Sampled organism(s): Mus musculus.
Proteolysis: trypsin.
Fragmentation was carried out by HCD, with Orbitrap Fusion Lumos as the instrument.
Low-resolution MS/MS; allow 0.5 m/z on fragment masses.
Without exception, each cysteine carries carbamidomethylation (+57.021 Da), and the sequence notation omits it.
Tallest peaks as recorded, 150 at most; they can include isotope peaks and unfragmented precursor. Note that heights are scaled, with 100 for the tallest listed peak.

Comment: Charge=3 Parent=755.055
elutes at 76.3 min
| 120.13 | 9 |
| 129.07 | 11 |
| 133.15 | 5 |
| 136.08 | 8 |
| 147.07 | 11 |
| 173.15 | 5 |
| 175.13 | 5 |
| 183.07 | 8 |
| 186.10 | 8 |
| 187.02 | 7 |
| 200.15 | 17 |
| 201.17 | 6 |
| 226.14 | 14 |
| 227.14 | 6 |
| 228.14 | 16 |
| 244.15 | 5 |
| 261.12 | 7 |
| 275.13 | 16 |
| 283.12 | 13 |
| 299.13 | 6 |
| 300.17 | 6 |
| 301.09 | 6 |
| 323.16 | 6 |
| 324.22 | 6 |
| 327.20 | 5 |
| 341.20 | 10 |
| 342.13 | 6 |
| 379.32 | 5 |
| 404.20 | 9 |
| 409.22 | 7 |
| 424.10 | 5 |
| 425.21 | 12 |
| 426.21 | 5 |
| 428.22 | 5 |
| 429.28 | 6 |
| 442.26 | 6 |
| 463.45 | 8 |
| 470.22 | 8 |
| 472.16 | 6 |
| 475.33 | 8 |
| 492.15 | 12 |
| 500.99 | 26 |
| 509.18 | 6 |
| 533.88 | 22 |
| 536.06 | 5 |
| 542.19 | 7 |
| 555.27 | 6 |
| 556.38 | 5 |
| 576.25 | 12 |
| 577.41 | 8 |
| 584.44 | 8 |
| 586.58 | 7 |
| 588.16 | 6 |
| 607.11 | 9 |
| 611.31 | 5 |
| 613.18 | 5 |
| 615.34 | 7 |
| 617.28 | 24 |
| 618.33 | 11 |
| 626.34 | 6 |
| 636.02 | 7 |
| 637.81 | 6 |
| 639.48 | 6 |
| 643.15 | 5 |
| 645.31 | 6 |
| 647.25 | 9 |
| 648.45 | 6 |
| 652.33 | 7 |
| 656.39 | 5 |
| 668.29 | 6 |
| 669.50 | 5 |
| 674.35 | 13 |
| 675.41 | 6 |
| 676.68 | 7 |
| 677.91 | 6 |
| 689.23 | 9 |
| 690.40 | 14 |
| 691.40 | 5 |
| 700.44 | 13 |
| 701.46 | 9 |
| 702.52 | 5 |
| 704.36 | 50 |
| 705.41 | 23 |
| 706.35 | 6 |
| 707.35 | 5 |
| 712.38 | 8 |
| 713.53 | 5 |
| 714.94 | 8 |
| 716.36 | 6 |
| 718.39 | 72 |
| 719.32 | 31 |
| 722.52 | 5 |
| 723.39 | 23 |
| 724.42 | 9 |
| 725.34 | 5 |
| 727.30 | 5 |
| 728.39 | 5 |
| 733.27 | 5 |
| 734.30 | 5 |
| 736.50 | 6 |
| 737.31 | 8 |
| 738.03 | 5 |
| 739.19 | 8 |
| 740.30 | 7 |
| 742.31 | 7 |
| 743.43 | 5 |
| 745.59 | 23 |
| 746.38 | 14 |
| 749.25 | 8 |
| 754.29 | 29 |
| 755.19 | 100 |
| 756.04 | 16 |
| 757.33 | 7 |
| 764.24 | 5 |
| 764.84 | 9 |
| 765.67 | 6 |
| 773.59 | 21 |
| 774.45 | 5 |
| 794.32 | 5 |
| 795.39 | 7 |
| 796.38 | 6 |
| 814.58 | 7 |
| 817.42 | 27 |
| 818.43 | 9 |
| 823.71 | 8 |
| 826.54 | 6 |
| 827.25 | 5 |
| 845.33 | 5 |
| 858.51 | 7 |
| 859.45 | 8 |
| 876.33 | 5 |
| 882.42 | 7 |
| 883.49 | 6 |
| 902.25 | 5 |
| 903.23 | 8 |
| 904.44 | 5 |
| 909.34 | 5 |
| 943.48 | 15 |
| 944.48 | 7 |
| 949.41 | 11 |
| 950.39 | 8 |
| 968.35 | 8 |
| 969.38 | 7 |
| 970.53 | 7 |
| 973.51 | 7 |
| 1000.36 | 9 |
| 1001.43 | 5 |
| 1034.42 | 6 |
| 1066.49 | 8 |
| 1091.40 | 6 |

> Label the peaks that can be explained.
y1 (147.07), y3 (275.13), y4 (404.20), y5 (475.33), y6 (576.25), y7 (647.25), y8 (704.36), y9 (817.42), y11 (1034.42), y12 (1091.40), y17^2 (773.59), b4 (470.22), b5 (617.28), b6 (718.39), b8 (943.48), b9^2 (500.99), b12^2 (615.34), y2-18 (200.15), a2 (228.14), a6 (690.40), a1 or y1-18 (129.07), immonium F (120.13), b5+i (618.33), y8+i (705.41), b6+i (719.32), y9+i (818.43), b8+i (944.48)

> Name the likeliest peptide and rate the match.
* RVTLFTPQGATGGCIGATAEGAK (confidence 99%)

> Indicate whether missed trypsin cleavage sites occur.
Missed after R1; count 1.

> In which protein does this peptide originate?
UPF3 regulator of nonsense transcripts homolog B (yeast) (Upf3b, Q3ULL6), residues 13 to 35.

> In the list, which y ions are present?
y1, y3, y4, y5, y6, y7, y8, y9, y11, y12 and y17.